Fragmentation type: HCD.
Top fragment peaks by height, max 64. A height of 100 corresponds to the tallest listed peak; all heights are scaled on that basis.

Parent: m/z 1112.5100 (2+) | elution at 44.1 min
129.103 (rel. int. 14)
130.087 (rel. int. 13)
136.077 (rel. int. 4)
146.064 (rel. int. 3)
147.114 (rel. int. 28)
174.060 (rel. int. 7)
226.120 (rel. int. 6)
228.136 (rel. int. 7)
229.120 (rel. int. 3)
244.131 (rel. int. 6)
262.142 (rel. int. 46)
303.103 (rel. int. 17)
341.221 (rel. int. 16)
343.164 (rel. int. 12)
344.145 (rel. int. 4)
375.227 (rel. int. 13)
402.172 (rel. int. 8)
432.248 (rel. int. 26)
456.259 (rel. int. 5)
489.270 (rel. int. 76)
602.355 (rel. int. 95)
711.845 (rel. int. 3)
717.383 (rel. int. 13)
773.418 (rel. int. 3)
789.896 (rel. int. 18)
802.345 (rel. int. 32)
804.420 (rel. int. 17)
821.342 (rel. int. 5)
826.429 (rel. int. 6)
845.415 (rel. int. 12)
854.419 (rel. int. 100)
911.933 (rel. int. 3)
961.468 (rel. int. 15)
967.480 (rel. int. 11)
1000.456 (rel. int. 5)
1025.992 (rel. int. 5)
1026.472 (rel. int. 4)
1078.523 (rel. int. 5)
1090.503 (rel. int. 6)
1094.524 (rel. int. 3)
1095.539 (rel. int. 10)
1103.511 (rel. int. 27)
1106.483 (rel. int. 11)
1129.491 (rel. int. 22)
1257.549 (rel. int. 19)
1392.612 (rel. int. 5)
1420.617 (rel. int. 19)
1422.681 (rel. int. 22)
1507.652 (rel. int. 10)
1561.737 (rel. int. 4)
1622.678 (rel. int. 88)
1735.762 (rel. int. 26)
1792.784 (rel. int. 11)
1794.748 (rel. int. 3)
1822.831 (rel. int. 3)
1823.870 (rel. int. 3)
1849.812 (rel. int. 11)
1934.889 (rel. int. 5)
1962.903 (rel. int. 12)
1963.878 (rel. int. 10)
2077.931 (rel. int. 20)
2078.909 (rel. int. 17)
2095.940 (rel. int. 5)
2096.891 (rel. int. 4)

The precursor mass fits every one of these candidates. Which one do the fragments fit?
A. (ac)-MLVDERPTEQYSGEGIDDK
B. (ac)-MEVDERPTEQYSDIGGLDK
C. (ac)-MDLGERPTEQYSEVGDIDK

(ac)-MEVDERPTEQYSDIGGLDK, option B. A count of matched b and y ions gives 6 for A, 32 for B and 11 for C.

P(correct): 99%
Peak labels: y1-H2O at 129.10, y1-NH3 at 130.09, immonium Y at 136.08, a1 at 146.06, y1 at 147.11, b1 at 174.06, internal-IGG at 228.14, internal-EV at 229.12, y2-H2O at 244.13, y2 at 262.14, b2 at 303.10, internal-IGGL at 341.22, internal-DIGG at 343.16, internal-EVD at 344.15, y3 at 375.23, b3 at 402.17, y4 at 432.25, y5 at 489.27, y6 at 602.36, y13++ at 711.85, y7 at 717.38, y14++ at 789.90, b6 at 802.35, y8 at 804.42, y15-H2O++ at 845.42, y15++ at 854.42, y16++ at 911.93, y17++ at 961.47, y9 at 967.48, b8 at 1000.46, y18++ at 1025.99, y10-NH3 at 1078.52, y10 at 1095.54, precursor-H2O++ at 1103.51, b9 at 1129.49, b10 at 1257.55, a11 at 1392.61, b11 at 1420.62, y13 at 1422.68, b12 at 1507.65, b13 at 1622.68, b14 at 1735.76, b15 at 1792.78, b16 at 1849.81, a17 at 1934.89, b17 at 1962.90, b18 at 2077.93